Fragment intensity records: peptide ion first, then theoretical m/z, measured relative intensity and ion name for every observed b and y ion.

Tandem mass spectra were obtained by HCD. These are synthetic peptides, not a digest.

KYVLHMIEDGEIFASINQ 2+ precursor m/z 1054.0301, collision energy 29
147.076;999 y1
261.119;657 y2
461.235;160 y4
641.377;193 b5
658.321;548 b11^2+
679.341;150 y6
714.863;485 b12^2+
772.417;123 b6
788.397;317 b13^2+
823.916;421 b14^2+
858.917;143 y15^2+
867.432;437 b15^2+
923.974;535 b16^2+
980.995;294 b17^2+
1315.635;205 b11
1428.719;160 b12

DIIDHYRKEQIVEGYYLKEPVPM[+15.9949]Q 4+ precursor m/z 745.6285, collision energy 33
147.076;603 y1
229.118;154 b2
294.112;234 y2
342.202;22 b3
391.165;999 y3
457.229;29 b4
457.230;29 b7^2+
566.293;39 b14^3+
585.799;24 b9^2+
587.286;33 y5
594.288;43 b5
649.828;97 b10^2+
706.370;154 b11^2+
755.904;133 b12^2+
798.409;108 b19^3+
820.426;103 b13^2+
830.760;86 b20^3+
844.423;58 y7
848.936;127 b14^2+
930.468;228 b15^2+
1012.000;179 b16^2+
1068.542;184 b17^2+
1132.589;29 b18^2+

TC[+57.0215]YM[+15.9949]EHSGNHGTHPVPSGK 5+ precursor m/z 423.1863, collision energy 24
147.113;42 y1
194.613;140 y4^2+
204.134;121 y2
262.086;169 b2
291.166;121 y3
292.674;232 y6^2+
339.514;30 y10^3+
388.219;999 y4
440.238;26 y9^2+
471.232;39 y14^3+
510.195;267 b13^3+
563.258;80 y16^3+
584.340;58 y6
696.259;54 b12^2+
764.788;61 b13^2+

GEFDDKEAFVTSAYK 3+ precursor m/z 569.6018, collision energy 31
147.113;146 y1
187.071;390 b2
285.150;28 y5^2+
310.176;249 y2
334.140;27 b3
334.684;22 y6^2+
381.213;152 y3
411.169;8 b7^2+
446.688;12 b8^2+
449.167;10 b4
468.245;295 y4
520.222;7 b9^2+
564.194;27 b5
569.293;999 y5
572.306;97 y10^2+
620.280;8 b11^2+
629.819;159 y11^2+
668.361;435 y6
687.333;152 y12^2+
692.289;34 b6
760.867;437 y13^2+
815.430;232 y7
821.331;106 b7
825.388;15 y14^2+
886.467;219 y8
892.368;252 b8
1015.509;166 y9
1039.437;186 b9
1138.505;19 b10
1143.604;20 y10
1258.631;9 y11

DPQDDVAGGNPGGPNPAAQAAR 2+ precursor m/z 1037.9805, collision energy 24
175.119;74 y1
213.087;7 b2
246.156;56 y2
317.193;75 y3
341.146;38 b3
445.252;90 y4
456.173;76 b4
516.289;76 y5
553.789;13 y12^2+
571.199;84 b5
587.326;10 y6
610.810;5 y13^2+
667.832;9 y15^2+
670.268;255 b6
684.379;191 y7
703.350;14 y16^2+
741.305;240 b7
752.884;17 y17^2+
798.326;71 b8
798.422;14 y8
810.398;9 y18^2+
855.348;93 b9
867.911;11 y19^2+
895.474;137 y9
931.941;57 y20^2+
952.496;110 y10
969.391;402 b10
980.467;84 y21^2+
1009.517;55 y11
1066.444;22 b11
1106.570;999 y12
1123.465;45 b12
1180.487;46 b13
1220.613;95 y13
1277.635;95 y14
1334.656;288 y15
1391.582;58 b15
1405.693;260 y16
1504.761;37 y17
1559.672;26 b17
1619.788;24 y18
1630.709;21 b18
1734.815;28 y19
1758.768;18 b19
1829.805;16 b20
1900.842;15 b21